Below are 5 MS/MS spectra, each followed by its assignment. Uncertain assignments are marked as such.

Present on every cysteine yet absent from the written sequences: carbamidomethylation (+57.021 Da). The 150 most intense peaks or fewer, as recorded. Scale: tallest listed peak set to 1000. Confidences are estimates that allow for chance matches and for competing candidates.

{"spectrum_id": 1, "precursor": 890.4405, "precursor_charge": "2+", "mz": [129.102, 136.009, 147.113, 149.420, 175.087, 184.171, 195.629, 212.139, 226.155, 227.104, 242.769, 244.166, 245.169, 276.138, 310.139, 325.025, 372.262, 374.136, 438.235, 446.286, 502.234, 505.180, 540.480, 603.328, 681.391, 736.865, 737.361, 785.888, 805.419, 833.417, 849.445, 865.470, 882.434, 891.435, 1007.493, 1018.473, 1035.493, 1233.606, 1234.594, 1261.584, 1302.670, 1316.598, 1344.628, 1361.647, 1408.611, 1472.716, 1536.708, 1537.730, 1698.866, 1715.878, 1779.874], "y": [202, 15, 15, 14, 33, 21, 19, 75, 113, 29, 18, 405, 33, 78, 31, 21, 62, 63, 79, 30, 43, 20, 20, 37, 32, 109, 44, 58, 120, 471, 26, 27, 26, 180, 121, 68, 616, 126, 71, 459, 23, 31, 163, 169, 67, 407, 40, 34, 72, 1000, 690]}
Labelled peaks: 1779.874 prec, 1035.493 b8, 833.417 b7, 1261.584 b10, 1472.716 b12-CH4SO, 244.166 y2, 129.102 y1-H2O, 1344.628 b11-CH4SO, 1007.493 a8, 805.419 a7, 226.155 y2-H2O, 1018.473 b8-NH3, 1408.611 b11, 374.136 int. PEM(ox), 372.262 y3, 502.234 int. PEM(ox)K, 1536.708 b12, 603.328 b5, 245.169 y2 isotope, 681.391 y6-CH4SO, 147.113 y1
Sequence: RVAFETEW(ox)PEM(ox)KPK
Conf.: 75%
Measured neutral mass: 1778.866 Da

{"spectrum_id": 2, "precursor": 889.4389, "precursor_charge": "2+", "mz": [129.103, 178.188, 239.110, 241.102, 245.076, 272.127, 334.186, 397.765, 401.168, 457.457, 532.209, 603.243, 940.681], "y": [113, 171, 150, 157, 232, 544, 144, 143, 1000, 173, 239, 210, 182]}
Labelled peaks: 401.168 b3, 272.127 b2, 532.209 b4, 245.076 int. DE, 603.243 b5, 129.103 a1
Sequence: (carb)-LDEMAAEMADSIVVLK
Conf.: 40%
Measured neutral mass: 1776.863 Da

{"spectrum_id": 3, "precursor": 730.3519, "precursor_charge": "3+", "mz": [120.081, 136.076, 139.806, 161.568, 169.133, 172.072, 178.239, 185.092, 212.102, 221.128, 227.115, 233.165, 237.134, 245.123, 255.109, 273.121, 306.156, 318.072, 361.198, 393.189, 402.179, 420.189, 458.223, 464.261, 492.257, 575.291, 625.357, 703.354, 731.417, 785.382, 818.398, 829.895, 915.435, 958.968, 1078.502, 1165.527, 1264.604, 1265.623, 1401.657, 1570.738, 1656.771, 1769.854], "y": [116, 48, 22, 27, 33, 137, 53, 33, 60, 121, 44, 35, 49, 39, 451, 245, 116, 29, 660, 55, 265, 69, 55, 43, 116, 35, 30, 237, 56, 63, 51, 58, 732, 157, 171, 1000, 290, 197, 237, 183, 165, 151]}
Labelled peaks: 1165.527 y9, 915.435 y7, 361.198 y2, 255.109 b3-H2O, 1264.604 y10, 402.179 b4-H2O, 273.121 b3, 703.354 y5, 1401.657 y11, 1078.502 y8, 1656.771 y14, 958.968 y16²⁺, 1769.854 y15, 172.072 b2, 492.257 int. PAHVS, 306.156 int. PAH, 120.081 Imm-F, 420.189 b4, 785.382 y13²⁺, 393.189 int. SPAH, 458.223 y7²⁺, 237.134 int. HV, 136.076 Imm-Y, 245.123 a3, 575.291 y4, 185.092 int. SP
Sequence: (carb)-GATFLSPAHVSYPDQVDWR
Conf.: 85%
Calculated monoisotopic mass: 2188.0338 Da
Mass error: +0.0 ppm
Protein match: Cathepsin L-like (LOC113506377, A0A7E5WWZ6)
Location: 113-131
Measured neutral mass: 2188.034 Da

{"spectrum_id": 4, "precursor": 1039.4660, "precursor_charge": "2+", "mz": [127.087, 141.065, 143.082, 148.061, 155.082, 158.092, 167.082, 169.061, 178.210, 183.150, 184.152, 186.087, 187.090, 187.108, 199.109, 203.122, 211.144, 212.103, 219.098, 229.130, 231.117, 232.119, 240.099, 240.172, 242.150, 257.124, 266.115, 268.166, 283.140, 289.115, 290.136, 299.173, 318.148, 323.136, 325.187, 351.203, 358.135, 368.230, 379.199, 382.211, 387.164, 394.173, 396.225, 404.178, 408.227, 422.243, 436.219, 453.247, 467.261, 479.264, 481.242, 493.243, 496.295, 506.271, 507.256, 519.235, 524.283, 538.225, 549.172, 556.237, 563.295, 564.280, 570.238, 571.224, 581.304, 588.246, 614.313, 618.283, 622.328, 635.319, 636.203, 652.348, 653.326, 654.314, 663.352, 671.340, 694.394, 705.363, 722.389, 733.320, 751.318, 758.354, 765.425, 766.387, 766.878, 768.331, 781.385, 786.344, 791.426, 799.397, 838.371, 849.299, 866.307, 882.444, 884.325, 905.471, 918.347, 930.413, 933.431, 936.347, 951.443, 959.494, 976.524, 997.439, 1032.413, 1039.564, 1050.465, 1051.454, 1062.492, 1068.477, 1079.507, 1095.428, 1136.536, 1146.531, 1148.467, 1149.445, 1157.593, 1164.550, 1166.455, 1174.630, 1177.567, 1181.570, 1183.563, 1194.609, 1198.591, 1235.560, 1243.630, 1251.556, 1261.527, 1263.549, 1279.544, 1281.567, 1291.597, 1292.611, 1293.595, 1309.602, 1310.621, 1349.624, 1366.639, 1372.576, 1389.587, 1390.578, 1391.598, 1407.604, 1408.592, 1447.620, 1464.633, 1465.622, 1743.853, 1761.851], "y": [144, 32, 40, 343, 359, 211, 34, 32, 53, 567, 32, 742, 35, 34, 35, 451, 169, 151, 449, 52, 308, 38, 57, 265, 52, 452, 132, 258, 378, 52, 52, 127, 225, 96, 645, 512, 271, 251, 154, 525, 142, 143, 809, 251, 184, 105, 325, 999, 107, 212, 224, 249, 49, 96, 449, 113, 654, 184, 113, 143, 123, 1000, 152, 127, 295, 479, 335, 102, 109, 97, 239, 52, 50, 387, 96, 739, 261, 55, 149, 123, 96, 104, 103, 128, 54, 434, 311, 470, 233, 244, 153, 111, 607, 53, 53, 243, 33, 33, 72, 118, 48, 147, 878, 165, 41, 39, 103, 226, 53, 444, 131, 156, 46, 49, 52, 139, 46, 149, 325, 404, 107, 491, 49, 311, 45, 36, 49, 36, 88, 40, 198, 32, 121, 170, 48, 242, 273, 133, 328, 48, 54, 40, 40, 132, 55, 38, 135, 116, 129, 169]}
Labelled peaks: 396.225 int. PNAL, 671.340 y7, 524.283 int. PNALQ, 325.187 int. PIN, 866.307 b8-H2O, 382.211 int. GPIN, 1181.570 b12-H3PO4, 588.246 b6-H3PO4, 786.344 b8-H3PO4, 257.124 int. NAA, 203.122 a2, 219.098 y2, 1068.477 b11-H3PO4, 654.314 y7-NH3, 283.140 int. PNA, 148.061 y1, 614.313 y6, 1366.639 b14-H3PO4, 1166.455 b11, 1194.609 y12, 781.385 y8-H2O, 231.117 b2, 581.304 int. PNALQG, 268.166 int. GPI, 404.178 y4, 799.397 y8, 318.148 b3, 481.242 int. PTPNA, 1279.544 b12, 1761.851 b18-H3PO4, 997.439 b10-H3PO4, 1095.428 b10, 387.164 b4-H2O, 1149.445 b11-NH3, 1464.633 b14, 1407.604 b13, 299.173 int. NAL, 467.261 int. PINAA, 1261.527 b12-H2O, 1389.587 b13-H2O, 884.325 b8, 289.115 int. SSN, 290.136 y3, 653.326 y7-H2O, 232.119 b2 isotope
Sequence: MVSSNS(ph)PTPNALQGPINAAE
Conf.: 85%
Alternatives: MVSS(ph)NSPTPNALQGPINAAE [5%]
The peaks do not settle the modification site.
Calculated monoisotopic mass: 2076.9187 Da
Mass error: -0.6 ppm
Protein match: Casein kinase II subunit alpha (LOC113496312, A0A7E5VSF8)
Location: 369-388
Measured neutral mass: 2076.917 Da

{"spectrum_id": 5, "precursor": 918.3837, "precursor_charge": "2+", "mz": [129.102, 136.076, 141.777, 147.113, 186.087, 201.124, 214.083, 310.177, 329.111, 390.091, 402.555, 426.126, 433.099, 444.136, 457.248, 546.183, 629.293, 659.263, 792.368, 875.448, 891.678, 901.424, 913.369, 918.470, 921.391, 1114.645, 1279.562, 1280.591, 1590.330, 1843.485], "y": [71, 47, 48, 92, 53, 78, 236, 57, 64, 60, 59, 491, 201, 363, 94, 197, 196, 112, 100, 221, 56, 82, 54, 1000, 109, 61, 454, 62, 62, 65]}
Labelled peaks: 426.126 b4-H2O, 1279.562 y10, 444.136 b4, 214.083 b2, 629.293 y5, 921.391 y7, 792.368 y6, 457.248 y3, 147.113 y1, 129.102 y1-H2O, 329.111 b3, 310.177 y2, 186.087 a2, 136.076 Imm-Y
Sequence: (fo)-NADDITQEEYGDFYK
Conf.: 75%
Measured neutral mass: 1834.753 Da

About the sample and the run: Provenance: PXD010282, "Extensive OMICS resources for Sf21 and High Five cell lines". The study covers Spodoptera frugiperda and Trichoplusia ni. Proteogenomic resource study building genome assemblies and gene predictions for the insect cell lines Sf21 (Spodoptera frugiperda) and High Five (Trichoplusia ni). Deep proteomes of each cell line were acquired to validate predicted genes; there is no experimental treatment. The peptides come from proteins digested with trypsin. Note that fragments of known charge are reported as if singly charged.